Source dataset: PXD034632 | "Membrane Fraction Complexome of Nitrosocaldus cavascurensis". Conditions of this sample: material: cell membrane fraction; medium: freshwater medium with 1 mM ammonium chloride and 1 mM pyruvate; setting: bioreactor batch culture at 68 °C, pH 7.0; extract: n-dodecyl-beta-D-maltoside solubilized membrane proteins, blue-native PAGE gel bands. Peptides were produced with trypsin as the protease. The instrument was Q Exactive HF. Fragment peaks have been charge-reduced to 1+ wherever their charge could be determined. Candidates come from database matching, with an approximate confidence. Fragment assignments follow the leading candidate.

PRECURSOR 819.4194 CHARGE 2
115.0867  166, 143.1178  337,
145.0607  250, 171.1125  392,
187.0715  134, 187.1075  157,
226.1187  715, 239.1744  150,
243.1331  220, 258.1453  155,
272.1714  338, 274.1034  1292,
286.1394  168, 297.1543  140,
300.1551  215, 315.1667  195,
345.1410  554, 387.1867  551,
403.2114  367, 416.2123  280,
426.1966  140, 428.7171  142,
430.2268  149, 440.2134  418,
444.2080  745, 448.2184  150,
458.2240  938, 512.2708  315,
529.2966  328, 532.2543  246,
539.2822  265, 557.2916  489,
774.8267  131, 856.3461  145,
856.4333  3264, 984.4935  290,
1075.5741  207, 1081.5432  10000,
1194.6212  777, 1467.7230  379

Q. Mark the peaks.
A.
143.1178 → a2
145.0607 → internal SG
171.1125 → b2
187.0715 → internal GE
187.1075 → internal VS
226.1187 → internal PQ
243.1331 → internal EL
258.1453 → b3
272.1714 → y2
274.1034 → internal SGE
297.1543 → b4-18
300.1551 → internal GEL
315.1667 → b4
387.1867 → internal SGEL
403.2114 → y3
416.2123 → a5
426.1966 → b5-18
428.7171 → y7^2
444.2080 → b5
529.2966 → a6
532.2543 → y4
539.2822 → b6-18
557.2916 → b6
856.4333 → y7
984.4935 → y8
1081.5432 → y9
1194.6212 → y10
1467.7230 → y13

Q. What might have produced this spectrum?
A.
* AVSGELPQPQVEMPR | confident, 99%

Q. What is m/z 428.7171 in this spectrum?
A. Assignment for m/z 428.7171: y7^2, i.e. the last 7 residues (PQVEMPR), charge 2+.

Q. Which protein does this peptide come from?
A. YNCE-like beta-propeller domain-containing protein (NCAV_0415, A0A2K5APS5), residues 154 to 168.